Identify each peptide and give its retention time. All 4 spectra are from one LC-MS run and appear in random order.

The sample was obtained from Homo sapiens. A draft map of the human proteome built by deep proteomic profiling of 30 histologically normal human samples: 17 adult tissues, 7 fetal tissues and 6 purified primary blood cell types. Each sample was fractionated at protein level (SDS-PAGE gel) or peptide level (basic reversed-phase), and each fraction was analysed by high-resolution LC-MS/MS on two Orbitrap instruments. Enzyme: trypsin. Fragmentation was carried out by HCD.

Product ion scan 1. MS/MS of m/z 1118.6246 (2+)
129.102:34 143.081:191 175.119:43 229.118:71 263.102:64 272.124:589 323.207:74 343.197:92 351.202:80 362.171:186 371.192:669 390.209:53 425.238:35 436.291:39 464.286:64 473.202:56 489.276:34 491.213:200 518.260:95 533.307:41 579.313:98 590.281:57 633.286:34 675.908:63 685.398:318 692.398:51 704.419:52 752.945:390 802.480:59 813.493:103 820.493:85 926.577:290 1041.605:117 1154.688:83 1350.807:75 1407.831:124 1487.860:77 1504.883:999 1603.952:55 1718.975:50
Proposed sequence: [Carbamyl]-VEVFDVPGPVLDLKPVVTNR, probability 0.99
Matched peaks: 143.081 (b1) | 175.119 (y1) | 229.118 (internal EV) | 263.102 (internal FD) | 272.124 (b2) | 343.197 (a3) | 351.202 (internal VPGP) | 362.171 (internal VFD) | 371.192 (b3) | 390.209 (y3) | 425.238 (internal PVLD) | 464.286 (internal PGPVL) | 489.276 (y4) | 491.213 (internal EVFD) | 518.260 (b4) | 579.313 (internal PGPVLD) | 633.286 (b5) | 675.908 (y12²⁺) | 685.398 (y6) | 704.419 (y13²⁺) | 752.945 (y14²⁺) | 802.480 (y15²⁺) | 813.493 (y7) | 926.577 (y8) | 1041.605 (y9) | 1154.688 (y10) | 1350.807 (y12) | 1407.831 (y13) | 1487.860 (y14-NH3) | 1504.883 (y14) | 1603.952 (y15) | 1718.975 (y16)
RT (min): 66.5

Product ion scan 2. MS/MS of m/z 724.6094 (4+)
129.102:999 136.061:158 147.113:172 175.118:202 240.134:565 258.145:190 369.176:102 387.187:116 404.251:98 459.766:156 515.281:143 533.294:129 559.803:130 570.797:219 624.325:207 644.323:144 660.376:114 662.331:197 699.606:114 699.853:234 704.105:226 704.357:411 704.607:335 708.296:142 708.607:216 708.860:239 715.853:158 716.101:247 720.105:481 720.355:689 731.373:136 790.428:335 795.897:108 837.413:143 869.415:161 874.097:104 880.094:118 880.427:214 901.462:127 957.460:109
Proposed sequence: EKEKKEEEKM[Oxidation]EVDEAEKKEEKEK, probability 0.99
Matched peaks: 129.102 (y1-H2O) | 147.113 (y1) | 240.134 (b2-H2O) | 258.145 (b2) | 369.176 (b3-H2O) | 387.187 (b3) | 404.251 (y3) | 459.766 (y7²⁺) | 515.281 (b4) | 533.294 (y4) | 559.803 (y9²⁺) | 570.797 (b9-H2O²⁺) | 624.325 (y10²⁺) | 644.323 (y5-H2O) | 662.331 (y5) | 708.607 (precursor-CH4SO⁴⁺) | 708.860 (precursor-CH4SO⁴⁺ 13C) | 720.105 (precursor-H2O⁴⁺) | 720.355 (precursor-NH3⁴⁺) | 731.373 (y12²⁺) | 790.428 (y6) | 795.897 (y13²⁺) | 837.413 (y14-CH4SO²⁺) | 869.415 (y14²⁺) | 874.097 (b21³⁺) | 880.094 (y21³⁺) | 880.427 (y21³⁺ 13C) | 901.462 (b7)
RT (min): 13.5

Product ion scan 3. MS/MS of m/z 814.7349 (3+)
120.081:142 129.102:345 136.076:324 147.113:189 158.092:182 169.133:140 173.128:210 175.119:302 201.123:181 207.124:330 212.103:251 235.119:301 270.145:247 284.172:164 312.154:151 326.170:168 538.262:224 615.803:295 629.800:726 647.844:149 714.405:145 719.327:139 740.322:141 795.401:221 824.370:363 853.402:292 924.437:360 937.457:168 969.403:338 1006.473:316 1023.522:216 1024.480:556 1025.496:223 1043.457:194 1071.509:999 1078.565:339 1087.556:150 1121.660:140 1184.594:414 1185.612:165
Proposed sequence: NRNFYELSPHIFALSDEAYR, probability 0.99
Matched peaks: 120.081 (F immonium) | 136.076 (Y immonium) | 158.092 (y1-NH3) | 173.128 (internal LS-CO) | 175.119 (y1) | 201.123 (internal LS) | 207.124 (internal PH-CO) | 235.119 (internal PH) | 538.262 (y4) | 629.800 (b10²⁺) | 740.322 (y6) | 795.401 (b13²⁺) | 824.370 (b6) | 853.402 (y7) | 924.437 (y8) | 937.457 (b7) | 1006.473 (b8-H2O) | 1024.480 (b8) | 1071.509 (y9) | 1184.594 (y10)
RT (min): 47.3

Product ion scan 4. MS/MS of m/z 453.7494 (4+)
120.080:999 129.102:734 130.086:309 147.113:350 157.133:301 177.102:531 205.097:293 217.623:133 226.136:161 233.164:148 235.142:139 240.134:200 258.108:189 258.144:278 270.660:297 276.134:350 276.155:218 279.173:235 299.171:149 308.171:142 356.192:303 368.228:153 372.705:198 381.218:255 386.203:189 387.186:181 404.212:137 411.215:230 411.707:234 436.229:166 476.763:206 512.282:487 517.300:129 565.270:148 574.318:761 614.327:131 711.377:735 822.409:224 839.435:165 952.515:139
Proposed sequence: KKQEAGFALQHGLQEK, probability 0.99
Matched peaks: 120.080 (F immonium) | 129.102 (b2²⁺) | 130.086 (y1-NH3) | 147.113 (y1) | 177.102 (internal GF-CO) | 205.097 (internal GF) | 258.108 (internal QE) | 258.144 (y2-H2O) | 276.134 (internal AGF) | 276.155 (y2) | 299.171 (internal GLQ) | 308.171 (internal HGL) | 356.192 (y6²⁺) | 368.228 (b3-NH3) | 386.203 (y3-H2O) | 387.186 (y3-NH3) | 404.212 (y3) | 411.215 (y7-H2O²⁺) | 411.707 (y7-NH3²⁺) | 436.229 (internal LQHG) | 476.763 (y8²⁺) | 512.282 (y9²⁺) | 517.300 (y4) | 574.318 (y5) | 614.327 (y11²⁺) | 711.377 (y6) | 822.409 (y7-NH3) | 839.435 (y7) | 952.515 (y8)
RT (min): 23.3